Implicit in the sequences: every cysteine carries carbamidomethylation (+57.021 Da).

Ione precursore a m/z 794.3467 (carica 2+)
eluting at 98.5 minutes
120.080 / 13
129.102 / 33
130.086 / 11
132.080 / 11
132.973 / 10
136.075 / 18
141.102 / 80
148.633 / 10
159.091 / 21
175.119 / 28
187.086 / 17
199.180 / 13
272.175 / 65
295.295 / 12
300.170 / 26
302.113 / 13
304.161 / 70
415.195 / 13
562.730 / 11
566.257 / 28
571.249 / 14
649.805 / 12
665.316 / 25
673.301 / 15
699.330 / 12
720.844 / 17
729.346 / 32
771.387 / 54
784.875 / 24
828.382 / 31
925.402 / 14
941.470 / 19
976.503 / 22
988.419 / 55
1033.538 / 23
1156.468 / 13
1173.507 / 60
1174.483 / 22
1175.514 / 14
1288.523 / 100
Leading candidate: LWDGQCYVFDER [near certain, 99%]
Molecular formula: C71H98N18O22S | Monoisotopic mass: 1586.6824 Da | Error: -2.2 ppm | Intensity explained: 54% | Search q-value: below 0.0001 | Protein match: tRNA uridine(34) hydroxylase (trhO, A0ABN3ZL41) | Taxon: Bacillus atrophaeus | Measured neutral mass: 1586.679 Da | Order not shown by the fragments: L1-W2, G4-Q5, F9-D10
Interpreted peaks: 175.12 is y1; 304.16 is y2; 566.26 is y4; 665.32 is y5; 828.38 is y6; 988.42 is y7; 1173.51 is y9; 1288.52 is y10; 300.17 is b2; 415.20 is b3; 1156.47 is y9-NH3; 272.18 is a2; 302.11 is internal-WD; 120.08 is imm F; 136.08 is imm Y; 159.09 is imm W

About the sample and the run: Sample species: Bacillus atrophaeus ATCC 9372. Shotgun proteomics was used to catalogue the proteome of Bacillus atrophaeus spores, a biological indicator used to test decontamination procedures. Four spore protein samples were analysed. Experimental condition: strain: ATCC 9372; material: spores; extract: SDS-PAGE single band, trypsin digest. Enzymatic digestion was performed using trypsin. The mass spectrometer was Q Exactive HF.